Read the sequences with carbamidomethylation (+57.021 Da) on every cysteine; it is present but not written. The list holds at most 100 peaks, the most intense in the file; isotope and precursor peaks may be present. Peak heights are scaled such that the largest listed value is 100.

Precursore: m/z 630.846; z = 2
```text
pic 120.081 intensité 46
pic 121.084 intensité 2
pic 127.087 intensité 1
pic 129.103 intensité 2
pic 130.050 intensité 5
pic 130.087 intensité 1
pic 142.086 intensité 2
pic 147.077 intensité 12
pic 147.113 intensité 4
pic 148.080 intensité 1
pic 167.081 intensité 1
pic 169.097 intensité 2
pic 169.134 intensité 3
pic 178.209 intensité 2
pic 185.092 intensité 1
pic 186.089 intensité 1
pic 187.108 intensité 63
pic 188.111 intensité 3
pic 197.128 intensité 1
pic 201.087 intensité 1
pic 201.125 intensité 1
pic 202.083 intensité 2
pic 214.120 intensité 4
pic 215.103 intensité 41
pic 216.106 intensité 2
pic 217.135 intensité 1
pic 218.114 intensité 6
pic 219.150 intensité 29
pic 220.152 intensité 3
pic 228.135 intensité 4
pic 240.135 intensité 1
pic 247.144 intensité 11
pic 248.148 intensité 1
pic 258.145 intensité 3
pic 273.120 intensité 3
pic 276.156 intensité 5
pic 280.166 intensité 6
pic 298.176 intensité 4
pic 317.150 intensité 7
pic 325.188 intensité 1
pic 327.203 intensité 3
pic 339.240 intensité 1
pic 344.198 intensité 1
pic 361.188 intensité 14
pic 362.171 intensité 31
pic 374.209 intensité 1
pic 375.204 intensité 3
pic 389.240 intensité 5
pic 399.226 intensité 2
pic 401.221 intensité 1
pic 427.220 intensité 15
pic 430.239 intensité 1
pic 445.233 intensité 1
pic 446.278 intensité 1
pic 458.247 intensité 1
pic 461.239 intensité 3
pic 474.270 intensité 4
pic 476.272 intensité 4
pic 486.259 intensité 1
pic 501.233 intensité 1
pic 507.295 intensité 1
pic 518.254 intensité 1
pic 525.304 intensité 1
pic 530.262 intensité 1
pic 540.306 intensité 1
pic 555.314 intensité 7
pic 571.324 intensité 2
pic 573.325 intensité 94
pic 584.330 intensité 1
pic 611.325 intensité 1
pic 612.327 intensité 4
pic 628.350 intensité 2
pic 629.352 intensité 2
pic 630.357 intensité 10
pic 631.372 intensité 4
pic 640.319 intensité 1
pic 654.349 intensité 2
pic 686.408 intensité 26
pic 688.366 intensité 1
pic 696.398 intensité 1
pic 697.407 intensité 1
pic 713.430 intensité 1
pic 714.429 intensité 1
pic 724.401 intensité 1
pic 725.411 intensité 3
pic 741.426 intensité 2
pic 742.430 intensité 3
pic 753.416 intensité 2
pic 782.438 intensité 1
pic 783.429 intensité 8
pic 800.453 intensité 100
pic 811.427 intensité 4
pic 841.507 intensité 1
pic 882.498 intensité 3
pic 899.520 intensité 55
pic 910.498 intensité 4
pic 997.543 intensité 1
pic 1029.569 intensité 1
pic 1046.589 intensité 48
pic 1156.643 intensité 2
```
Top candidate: DVFVNLPSLEK
Confidence: very strong
Modifications: none
Theoretical neutral mass: 1259.6762 Da
Matched intensity: 84%
Backbone bonds with an ion: 9 of 10
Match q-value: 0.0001
Protein match: Connectin-like (LOC113496187, A0A7E5VS15)
Residues: 176-186
Species: Trichoplusia ni
Precursor neutral mass: 1259.677 Da
Matched peaks:
* 147.113 = y1
* 276.156 = y2
* 389.240 = y3
* 476.272 = y4
* 573.325 = y5
* 686.408 = y6
* 800.453 = y7
* 899.520 = y8
* 1046.589 = y9
* 215.103 = b2
* 362.171 = b3
* 461.239 = b4
* 688.366 = b6
* 129.103 = y1-H2O
* 130.087 = y1-NH3
* 258.145 = y2-H2O
* 555.314 = y5-H2O
* 782.438 = y7-H2O
* 783.429 = y7-NH3
* 882.498 = y8-NH3
* 1029.569 = y9-NH3
* 187.108 = a2
* 167.081 = internal PS-H2O
* 185.092 = internal PS
* 201.125 = internal SL
* 214.120 = internal VN
* 219.150 = internal VF-CO
* 228.135 = internal NL
* 247.144 = internal VF
* 280.166 = internal LPS-H2O
* 298.176 = internal LPS
* 325.188 = internal NLP
* 327.203 = internal VNL
* 361.188 = internal FVN
* 427.220 = internal PSLE
* 474.270 = internal FVNL
* 120.081 = imm. F
* 121.084 = imm. F+i
* 188.111 = a2+i
* 216.106 = b2+i
* 220.152 = internal VF-CO+i
* 248.148 = internal VF+i

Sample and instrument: The study's record names Spodoptera frugiperda and Trichoplusia ni. Experimental condition: strain: High Five; material: cells; extract: tryptic peptides, high pH reversed-phase prefractionated; method: MaxQuant Andromeda peak list, HCD FTMS. Proteins were digested with trypsin. Processing: isotope clusters collapsed and converted to charge 1; other peaks left as measured.